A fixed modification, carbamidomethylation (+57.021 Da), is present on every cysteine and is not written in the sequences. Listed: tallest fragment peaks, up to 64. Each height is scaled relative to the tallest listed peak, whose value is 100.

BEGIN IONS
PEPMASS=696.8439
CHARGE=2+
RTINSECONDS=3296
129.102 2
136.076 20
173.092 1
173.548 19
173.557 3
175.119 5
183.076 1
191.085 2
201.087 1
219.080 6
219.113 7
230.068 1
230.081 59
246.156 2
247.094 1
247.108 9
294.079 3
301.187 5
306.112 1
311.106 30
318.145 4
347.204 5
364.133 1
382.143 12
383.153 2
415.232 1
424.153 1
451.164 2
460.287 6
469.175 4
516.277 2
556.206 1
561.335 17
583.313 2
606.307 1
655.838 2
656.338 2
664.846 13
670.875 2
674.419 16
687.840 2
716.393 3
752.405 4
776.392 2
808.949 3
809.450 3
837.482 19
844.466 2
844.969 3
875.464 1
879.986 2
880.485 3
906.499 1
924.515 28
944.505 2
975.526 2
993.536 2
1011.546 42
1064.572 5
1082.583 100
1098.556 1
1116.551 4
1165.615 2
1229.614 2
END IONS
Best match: YM(ox)ASSYLTLTAR [firm, 99%]
Modifications: oxidation on M2
Monoisotopic mass: 1391.6755 Da
Precursor error: -1.6 ppm
Intensity explained: 70%
Bond coverage: 11 of 11
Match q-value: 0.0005
Neutral mass: 1391.673 Da
Ion assignments: 136.076 (Y immonium), 173.092 (int. TA), 175.119 (y1+), 191.085 (int. M(ox)A-CO), 219.080 (int. M(ox)A), 246.156 (y2+), 247.108 (b2-CH4SO+), 306.112 (int. M(ox)AS), 311.106 (b2+), 318.145 (b3-CH4SO+), 347.204 (y3+), 364.133 (b3-H2O+), 382.143 (b3+), 451.164 (b4-H2O+), 460.287 (y4+), 469.175 (b4+), 556.206 (b5+), 561.335 (y5+), 606.307 (y11-H2O++), 664.846 (precursor-CH4SO++), 674.419 (y6+), 687.840 (precursor-H2O++), 837.482 (y7+), 906.499 (y8-H2O+), 924.515 (y8+), 993.536 (y9-H2O+), 1011.546 (y9+), 1064.572 (y10-H2O+), 1082.583 (y10+), 1165.615 (y11-CH4SO+), 1229.614 (y11+)

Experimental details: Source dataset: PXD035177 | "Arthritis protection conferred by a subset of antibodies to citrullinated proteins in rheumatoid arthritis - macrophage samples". Organism: Mus musculus. LPS-stimulated macrophage membrane/cytosolic protein extract immunoprecipitated with biotinylated antibodies on streptavidin beads; DTT/iodoacetamide, trypsin digestion, C18 desalting; nanoLC C18 50 cm, 80 min gradient, Orbitrap Fusion Lumos. The sample: material: macrophage protein extract; treatment: LPS stimulation overnight; dose: 500 ng/ml LPS; extract: immunoprecipitation with biotinylated monoclonal antibody. Enzyme: trypsin. The instrument in this experiment was Orbitrap Fusion Lumos; ions were fragmented by HCD.